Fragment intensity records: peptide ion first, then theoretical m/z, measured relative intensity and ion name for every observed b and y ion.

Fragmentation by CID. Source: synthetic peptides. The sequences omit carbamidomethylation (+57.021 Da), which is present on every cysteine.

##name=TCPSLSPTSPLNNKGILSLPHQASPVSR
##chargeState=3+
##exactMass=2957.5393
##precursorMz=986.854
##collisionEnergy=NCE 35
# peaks
458.272=2 "y(4)", 489.759=6 "y(9)++", 545.304=2 "y(5)", 559.254=2 "b(5)", 616.341=4 "y(6)",
646.286=6 "b(6)", 744.400=4 "y(7)", 795.460=2 "y(15)++", 844.387=2 "b(8)", 852.481=4 "y(16)++",
881.459=4 "y(8)", 909.503=4 "y(17)++", 931.419=2 "b(9)", 966.045=4 "y(18)++", 978.512=34 "y(9)",
1014.571=16 "y(19)++", 1058.087=6 "y(20)++", 1091.596=4 "y(10)", 1108.611=4 "y(21)++", 1157.137=94 "y(22)++",
1172.110=2 "b(22)++", 1178.628=6 "y(11)", 1200.653=62 "y(23)++", 1207.628=2 "b(23)++", 1251.145=4 "b(24)++",
1257.195=4 "y(24)++", 1291.712=6 "y(12)", 1300.711=6 "y(25)++", 1349.238=100 "y(26)++"
$$$$

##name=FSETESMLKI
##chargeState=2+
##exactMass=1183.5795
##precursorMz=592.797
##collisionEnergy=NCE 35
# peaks
235.108=19 "b(2)", 260.197=46 "y(2)", 360.702=3 "y(6)++", 364.150=7 "b(3)", 373.281=26 "y(3)",
411.225=4 "y(7)++", 465.198=10 "b(4)", 475.747=6 "y(8)++", 504.321=16 "y(4)", 519.263=4 "y(9)++",
527.250=56 "b(9)++", 681.273=8 "b(6)", 720.396=22 "y(6)", 812.313=21 "b(7)", 821.444=42 "y(7)",
925.397=100 "b(8)", 950.486=55 "y(8)", 1037.518=17 "y(9)", 1053.492=30 "b(9)"
$$$$

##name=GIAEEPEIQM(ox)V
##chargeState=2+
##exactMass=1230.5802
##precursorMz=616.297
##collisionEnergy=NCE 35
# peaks
242.150=4 "b(3)", 265.122=11 "y(2)", 371.193=17 "b(4)", 393.180=22 "y(3)", 500.235=55 "b(5)",
506.264=13 "y(4)", 597.288=3 "b(6)", 635.307=2 "y(5)", 726.330=11 "b(7)", 732.360=100 "y(6)",
839.415=34 "b(8)", 861.402=32 "y(7)", 967.473=19 "b(9)", 990.445=5 "y(8)", 1114.509=5 "b(10)"
$$$$

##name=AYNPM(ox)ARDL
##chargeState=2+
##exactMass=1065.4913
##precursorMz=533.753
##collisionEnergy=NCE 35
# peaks
235.108=18 "b(2)", 247.129=3 "y(2)", 349.151=25 "b(3)", 359.681=14 "y(6)++", 403.230=5 "y(3)",
410.692=2 "b(7)++", 416.703=51 "y(7)++", 468.206=12 "b(8)++", 474.267=6 "y(4)", 498.234=6 "y(8)++",
593.239=2 "b(5)", 621.302=2 "y(5)", 664.276=3 "b(6)", 718.355=100 "y(6)", 820.377=5 "b(7)",
832.398=34 "y(7)"
$$$$

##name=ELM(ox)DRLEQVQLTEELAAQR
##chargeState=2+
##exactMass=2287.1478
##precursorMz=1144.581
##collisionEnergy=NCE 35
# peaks
558.336=7 "y(5)", 687.378=7 "y(6)", 892.487=100 "y(15)++", 1080.060=20 "y(18)++", 1385.738=13 "y(12)"
$$$$

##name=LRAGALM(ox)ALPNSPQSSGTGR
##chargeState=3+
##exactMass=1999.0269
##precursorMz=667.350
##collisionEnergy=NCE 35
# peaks
270.192=3 "b(2)", 333.188=3 "y(3)", 365.207=5 "b(7)++", 390.210=6 "y(4)", 395.196=10 "y(8)++",
398.251=1 "b(4)", 400.726=31 "b(8)++", 438.712=3 "y(9)++", 457.268=56 "b(9)++", 469.288=1 "b(5)",
477.242=6 "y(5)", 495.734=2 "y(10)++", 505.794=6 "b(10)++", 544.260=100 "y(11)++", 562.816=4 "b(11)++",
564.274=9 "y(6)", 582.372=12 "b(6)", 600.802=10 "y(12)++", 606.332=22 "b(12)++", 636.321=10 "y(13)++",
692.332=3 "y(7)", 709.838=3 "y(14)++", 718.888=5 "b(14)++", 729.408=8 "b(7)", 762.404=6 "b(15)++",
766.380=3 "y(15)++", 789.385=24 "y(8)", 800.445=36 "b(8)", 801.899=16 "y(16)++", 805.920=7 "b(16)++",
830.410=1 "y(17)++", 834.430=4 "b(17)++", 865.928=3 "y(18)++", 876.417=12 "y(9)", 884.954=3 "b(18)++",
913.529=65 "b(9)", 943.979=6 "y(19)++", 990.460=5 "y(10)", 1087.513=94 "y(11)", 1124.625=3 "b(11)",
1200.597=2 "y(12)", 1211.656=4 "b(12)", 1271.634=1 "y(13)"
$$$$

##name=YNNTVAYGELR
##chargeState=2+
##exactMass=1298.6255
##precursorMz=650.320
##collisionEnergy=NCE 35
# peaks
278.114=11 "b(2)", 288.203=7 "y(2)", 392.156=4 "b(3)", 417.246=4 "y(3)", 474.267=28 "y(4)",
493.204=11 "b(4)", 511.767=3 "y(9)++", 568.788=2 "y(10)++", 592.273=25 "b(5)", 637.330=30 "y(5)",
663.310=3 "b(6)", 708.367=100 "y(6)", 807.436=36 "y(7)", 826.373=5 "b(7)", 883.394=1 "b(8)",
908.484=14 "y(8)", 1012.437=3 "b(9)", 1022.527=21 "y(9)", 1125.521=2 "b(10)"
$$$$

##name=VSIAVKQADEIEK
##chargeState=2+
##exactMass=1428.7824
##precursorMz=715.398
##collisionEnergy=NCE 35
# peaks
276.155=9 "y(2)", 300.192=6 "b(3)", 371.229=31 "b(4)", 389.239=8 "y(3)", 399.248=2 "b(8)++",
456.761=2 "b(9)++", 470.297=11 "b(5)", 480.753=7 "y(8)++", 518.282=75 "y(4)", 521.282=2 "b(10)++",
530.288=6 "y(9)++", 565.806=17 "y(10)++", 598.392=6 "b(6)", 622.348=30 "y(11)++", 633.309=19 "y(5)",
642.346=2 "b(12)++", 665.864=24 "y(12)++", 704.346=34 "y(6)", 726.451=12 "b(7)", 797.488=3 "b(8)",
832.405=68 "y(7)", 912.515=67 "b(9)", 960.500=100 "y(8)", 1041.557=14 "b(10)", 1059.568=43 "y(9)",
1130.605=26 "y(10)", 1154.642=18 "b(11)", 1243.689=6 "y(11)", 1283.684=23 "b(12)"
$$$$